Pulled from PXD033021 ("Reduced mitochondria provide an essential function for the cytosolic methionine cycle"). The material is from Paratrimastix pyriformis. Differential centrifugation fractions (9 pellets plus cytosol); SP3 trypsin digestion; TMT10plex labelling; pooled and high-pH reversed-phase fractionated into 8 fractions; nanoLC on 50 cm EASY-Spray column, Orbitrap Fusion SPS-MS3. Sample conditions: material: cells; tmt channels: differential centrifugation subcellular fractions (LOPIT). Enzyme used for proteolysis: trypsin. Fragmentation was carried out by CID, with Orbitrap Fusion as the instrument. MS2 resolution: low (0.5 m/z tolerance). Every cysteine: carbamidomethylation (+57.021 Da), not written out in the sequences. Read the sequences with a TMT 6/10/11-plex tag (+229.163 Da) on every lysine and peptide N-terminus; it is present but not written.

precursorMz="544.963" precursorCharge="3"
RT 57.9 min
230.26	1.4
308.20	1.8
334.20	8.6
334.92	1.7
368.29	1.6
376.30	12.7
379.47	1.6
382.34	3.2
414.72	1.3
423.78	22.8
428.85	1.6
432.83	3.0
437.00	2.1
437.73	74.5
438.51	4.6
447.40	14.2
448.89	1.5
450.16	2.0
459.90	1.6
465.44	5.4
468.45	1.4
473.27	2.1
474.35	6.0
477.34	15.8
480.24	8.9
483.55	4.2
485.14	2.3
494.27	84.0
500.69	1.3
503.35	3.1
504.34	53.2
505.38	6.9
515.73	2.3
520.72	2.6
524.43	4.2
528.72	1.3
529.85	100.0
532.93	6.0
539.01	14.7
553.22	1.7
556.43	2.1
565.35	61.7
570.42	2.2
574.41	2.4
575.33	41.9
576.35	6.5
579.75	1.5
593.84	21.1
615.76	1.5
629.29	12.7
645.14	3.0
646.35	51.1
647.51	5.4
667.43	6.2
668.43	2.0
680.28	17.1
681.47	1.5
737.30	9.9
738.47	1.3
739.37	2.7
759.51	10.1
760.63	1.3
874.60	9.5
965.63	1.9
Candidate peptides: {"DGYDGHLAAGAK": "near certain"}
Matched intensity: 82% | Backbone bonds with an ion: 9 of 11 | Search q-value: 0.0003 | Taxon: Paratrimastix pyriformis
Peak annotations: 376.30 [y1], 437.73 [b6^2+], 447.40 [y2], 477.34 [y8^2+], 494.27 [b7^2+], 504.34 [y3], 505.38 [y3 isotope], 520.72 [b8-H2O^2+], 529.85 [b8^2+], 539.01 [precursor-H2O^3+], 556.43 [b9-H2O^2+], 565.35 [b9^2+ or b3], 575.33 [y4], 576.35 [y4 isotope], 593.84 [b10^2+], 629.29 [b11^2+], 645.14 [y11^2+], 646.35 [y5], 647.51 [y5 isotope], 680.28 [b4], 681.47 [b4 isotope], 737.30 [b5], 738.47 [b5 isotope], 759.51 [y6], 760.63 [y6 isotope]